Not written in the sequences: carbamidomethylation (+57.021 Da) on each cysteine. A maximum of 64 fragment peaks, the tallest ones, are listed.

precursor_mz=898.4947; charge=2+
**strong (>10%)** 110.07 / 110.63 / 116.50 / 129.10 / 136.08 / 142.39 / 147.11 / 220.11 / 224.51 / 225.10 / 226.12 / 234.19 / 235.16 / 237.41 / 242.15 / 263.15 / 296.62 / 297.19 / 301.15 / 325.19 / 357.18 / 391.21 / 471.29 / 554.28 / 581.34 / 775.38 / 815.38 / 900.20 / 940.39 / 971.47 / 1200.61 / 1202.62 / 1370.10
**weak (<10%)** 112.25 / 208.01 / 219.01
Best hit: [Delta:H(2)C(2)]-VHQYFNVGLIQPGAVK
How sure: 35%
Not ruled out: something else, 65%
Precursor neutral mass: 1794.975 Da
Interpreted peaks: 110.07 imm H; 129.10 y1-H2O; 136.08 imm Y; 147.11 y1; 226.12 internal QP; 235.16 a2; 242.15 internal IQ; 263.15 b2; 325.19 internal PGAV; 391.21 b3; 471.29 y5; 554.28 b4; 815.38 b6; 971.47 b8

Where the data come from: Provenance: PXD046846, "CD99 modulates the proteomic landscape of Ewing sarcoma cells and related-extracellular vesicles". Material from Homo sapiens was analysed. The sample: strain: TC-71; material: extracellular vesicles from cell culture medium; health: Ewing sarcoma; medium: IMDM with 10% vesicle-depleted fetal bovine serum; time: 24 h conditioning; extract: RIPA lysate, tryptic digest. Cleavage enzyme: trypsin. Spectrometer: Q Exactive.